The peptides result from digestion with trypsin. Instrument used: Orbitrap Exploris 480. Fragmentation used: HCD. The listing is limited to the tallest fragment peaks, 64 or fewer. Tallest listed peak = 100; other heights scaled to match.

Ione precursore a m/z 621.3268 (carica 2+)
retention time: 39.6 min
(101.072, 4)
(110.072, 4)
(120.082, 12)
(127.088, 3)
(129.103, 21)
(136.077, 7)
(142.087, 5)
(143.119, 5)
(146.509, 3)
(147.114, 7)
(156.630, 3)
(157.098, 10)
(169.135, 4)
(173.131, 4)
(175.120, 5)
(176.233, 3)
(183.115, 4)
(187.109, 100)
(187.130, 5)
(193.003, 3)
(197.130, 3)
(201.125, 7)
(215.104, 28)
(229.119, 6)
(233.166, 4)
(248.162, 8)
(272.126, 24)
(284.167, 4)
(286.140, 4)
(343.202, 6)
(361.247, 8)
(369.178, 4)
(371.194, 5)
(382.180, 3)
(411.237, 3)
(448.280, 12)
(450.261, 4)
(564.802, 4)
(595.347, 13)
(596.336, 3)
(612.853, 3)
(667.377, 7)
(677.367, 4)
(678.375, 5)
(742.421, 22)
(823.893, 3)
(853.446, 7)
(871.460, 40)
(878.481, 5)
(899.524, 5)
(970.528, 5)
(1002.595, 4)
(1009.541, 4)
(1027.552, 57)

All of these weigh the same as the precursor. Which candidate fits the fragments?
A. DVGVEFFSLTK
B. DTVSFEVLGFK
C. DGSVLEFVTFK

The answer is A. Looking at matched b and y ions, we get 12 for A, 1 for B and 1 for C.

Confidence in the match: 99%
Identified fragments: 120.082 (Imm-F), 129.103 (y1-H2O), 147.114 (y1), 157.098 (internal VG), 173.131 (internal SL-CO), 183.115 (internal SL-H2O), 187.109 (a2), 201.125 (internal SL), 215.104 (b2), 229.119 (internal VE), 248.162 (y2), 272.126 (b3), 286.140 (internal GVE), 343.202 (a4), 361.247 (y3), 371.194 (b4), 382.180 (internal FFS), 448.280 (y4), 595.347 (y5), 742.421 (y6), 853.446 (y7-H2O), 871.460 (y7), 970.528 (y8), 1009.541 (y9-H2O), 1027.552 (y9)